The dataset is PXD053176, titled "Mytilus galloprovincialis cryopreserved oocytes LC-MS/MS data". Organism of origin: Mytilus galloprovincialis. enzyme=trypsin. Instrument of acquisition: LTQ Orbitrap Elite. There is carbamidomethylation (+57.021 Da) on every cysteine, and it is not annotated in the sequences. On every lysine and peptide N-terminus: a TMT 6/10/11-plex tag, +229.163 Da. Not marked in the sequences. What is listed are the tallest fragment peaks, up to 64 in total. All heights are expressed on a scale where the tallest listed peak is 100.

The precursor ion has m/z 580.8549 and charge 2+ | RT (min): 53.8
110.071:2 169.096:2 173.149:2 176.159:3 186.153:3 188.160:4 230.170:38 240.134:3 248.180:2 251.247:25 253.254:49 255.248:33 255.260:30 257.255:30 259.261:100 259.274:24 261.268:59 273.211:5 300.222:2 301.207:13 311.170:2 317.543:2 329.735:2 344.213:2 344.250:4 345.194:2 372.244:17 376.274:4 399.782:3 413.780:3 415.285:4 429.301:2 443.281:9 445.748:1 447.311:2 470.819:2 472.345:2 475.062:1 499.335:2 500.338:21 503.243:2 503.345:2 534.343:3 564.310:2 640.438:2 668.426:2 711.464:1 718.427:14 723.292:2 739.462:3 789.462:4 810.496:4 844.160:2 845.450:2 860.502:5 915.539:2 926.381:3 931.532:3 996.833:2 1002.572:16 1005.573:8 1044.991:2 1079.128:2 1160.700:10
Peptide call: AAAPSSAK
Estimated confidence: highly likely, 90%
Calculated monoisotopic mass: 1159.6967 Da
Intensity explained: 22%
Cleavages seen: 6 of 7
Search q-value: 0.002
Residues whose order the peaks leave open: P4-S5
Ion assignments:
110.071 2 ?
169.096 2 ?
173.149 2 ?
176.159 3 ?
186.153 3 ?
188.160 4 ?
230.170 38 whole tag
240.134 3 ?
248.180 2 ?
251.247 25 ?
253.254 49 ?
255.248 33 ?
255.260 30 ?
257.255 30 ?
259.261 100 ?
259.274 24 ?
261.268 59 ?
273.211 5 a1
300.222 2 ?
301.207 13 b1
311.170 2 ?
317.543 2 ?
329.735 2 ?
344.213 2 ?
344.250 4 a2
345.194 2 ?
372.244 17 b2
376.274 4 y1
399.782 3 ?
413.780 3 ?
415.285 4 a3
429.301 2 y2-H2O
443.281 9 b3
445.748 1 ?
447.311 2 y2
470.819 2 ?
472.345 2 ?
475.062 1 ?
499.335 2 ?
500.338 21 ?
503.243 2 ?
503.345 2 ?
534.343 3 y3
564.310 2 ?
640.438 2 ?
668.426 2 ?
711.464 1 ?
718.427 14 y5
723.292 2 ?
739.462 3 ?
789.462 4 y6
810.496 4 ?
844.160 2 ?
845.450 2 ?
860.502 5 y7
915.539 2 ?
926.381 3 ?
931.532 3 ?
996.833 2 ?
1002.572 16 ?
1005.573 8 ?
1044.991 2 ?
1079.128 2 ?
1160.700 10 precursor